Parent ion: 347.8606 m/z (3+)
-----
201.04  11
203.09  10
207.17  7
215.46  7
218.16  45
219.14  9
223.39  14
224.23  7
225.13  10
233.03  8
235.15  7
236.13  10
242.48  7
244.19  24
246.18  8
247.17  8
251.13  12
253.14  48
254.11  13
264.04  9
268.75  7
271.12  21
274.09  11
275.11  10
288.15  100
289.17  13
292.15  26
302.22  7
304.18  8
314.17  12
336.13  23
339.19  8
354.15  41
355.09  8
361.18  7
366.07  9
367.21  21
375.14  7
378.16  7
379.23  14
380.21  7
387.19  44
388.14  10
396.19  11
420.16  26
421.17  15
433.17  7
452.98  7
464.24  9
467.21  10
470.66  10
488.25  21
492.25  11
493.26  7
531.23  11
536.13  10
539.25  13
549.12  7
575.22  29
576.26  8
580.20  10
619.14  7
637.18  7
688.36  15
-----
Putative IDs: {"TDHISTVLR": "99%"}
Formula: C44H76N14O15; Theoretical neutral mass: 1040.5615 Da; Explained intensity: 34%; Backbone bonds with an ion: 6 of 8; Species: Bacillus subtilis
What each peak is:
-----
201.04  11 [?]
203.09  10 [?]
207.17  7 [?]
215.46  7 [?]
218.16  45 [?]
219.14  9 [?]
223.39  14 [?]
224.23  7 [?]
225.13  10 [?]
233.03  8 [?]
235.15  7 [?]
236.13  10 [?]
242.48  7 [?]
244.19  24 [?]
246.18  8 [?]
247.17  8 [?]
251.13  12 [?]
253.14  48 [?]
254.11  13 [?]
264.04  9 [?]
268.75  7 [?]
271.12  21 [y2-NH3]
274.09  11 [?]
275.11  10 [?]
288.15  100 [y2]
289.17  13 [?]
292.15  26 [?]
302.22  7 [?]
304.18  8 [?]
314.17  12 [?]
336.13  23 [?]
339.19  8 [?]
354.15  41 [b3]
355.09  8 [b3 13C]
361.18  7 [?]
366.07  9 [?]
367.21  21 [?]
375.14  7 [?]
378.16  7 [?]
379.23  14 [?]
380.21  7 [?]
387.19  44 [y3]
388.14  10 [y3 13C]
396.19  11 [?]
420.16  26 [?]
421.17  15 [?]
433.17  7 [?]
452.98  7 [?]
464.24  9 [?]
467.21  10 [b4]
470.66  10 [y8^2+]
488.25  21 [y4]
492.25  11 [?]
493.26  7 [?]
531.23  11 [?]
536.13  10 [?]
539.25  13 [?]
549.12  7 [?]
575.22  29 [y5]
576.26  8 [y5 13C]
580.20  10 [?]
619.14  7 [?]
637.18  7 [b6-H2O]
688.36  15 [y6]
-----

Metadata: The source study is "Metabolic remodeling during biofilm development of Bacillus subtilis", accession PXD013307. Sample organism: Bacillus subtilis subsp. subtilis NCIB 3610 = ATCC 6051 = DSM 10. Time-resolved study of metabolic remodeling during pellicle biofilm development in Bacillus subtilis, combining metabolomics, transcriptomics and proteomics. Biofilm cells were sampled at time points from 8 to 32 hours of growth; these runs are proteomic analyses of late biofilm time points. Experimental condition: strain: NCIB 3610; material: pellicle biofilm cells; time: 28 h. The peptides result from digestion with trypsin. Tandem mass spectra were obtained by HCD. The fragment scans are low resolution (about ±0.5 m/z).